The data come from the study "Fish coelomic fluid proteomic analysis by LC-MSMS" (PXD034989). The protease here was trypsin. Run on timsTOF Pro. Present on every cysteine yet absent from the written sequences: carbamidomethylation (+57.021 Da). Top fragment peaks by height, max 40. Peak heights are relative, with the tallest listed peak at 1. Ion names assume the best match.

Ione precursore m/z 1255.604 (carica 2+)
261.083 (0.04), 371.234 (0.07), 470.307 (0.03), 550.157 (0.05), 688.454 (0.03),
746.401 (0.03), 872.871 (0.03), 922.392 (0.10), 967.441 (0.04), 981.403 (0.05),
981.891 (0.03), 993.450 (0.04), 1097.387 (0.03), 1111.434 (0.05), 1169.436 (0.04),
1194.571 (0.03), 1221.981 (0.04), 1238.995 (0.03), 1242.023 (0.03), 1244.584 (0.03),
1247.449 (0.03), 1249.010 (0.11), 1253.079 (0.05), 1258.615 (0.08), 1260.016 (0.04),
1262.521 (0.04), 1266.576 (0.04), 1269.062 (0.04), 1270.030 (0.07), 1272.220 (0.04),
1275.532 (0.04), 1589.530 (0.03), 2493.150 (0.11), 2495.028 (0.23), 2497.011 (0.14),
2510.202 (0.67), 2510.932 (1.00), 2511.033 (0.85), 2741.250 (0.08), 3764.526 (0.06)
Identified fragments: 261.08 b2-H2O, 371.23 y3, 470.31 y4, 2510.20 parent
Best candidate: DYVTVDGELSYGPGETQQTVPVR - toss-up, 60%; alternatively SLCNLGSCGPRIAVGGFRAGSCGR with an M+1 precursor - long shot, 5%; alternatively something else - long shot, 35%
Different peptides fit this precursor.
Observed mass: 2509.193 Da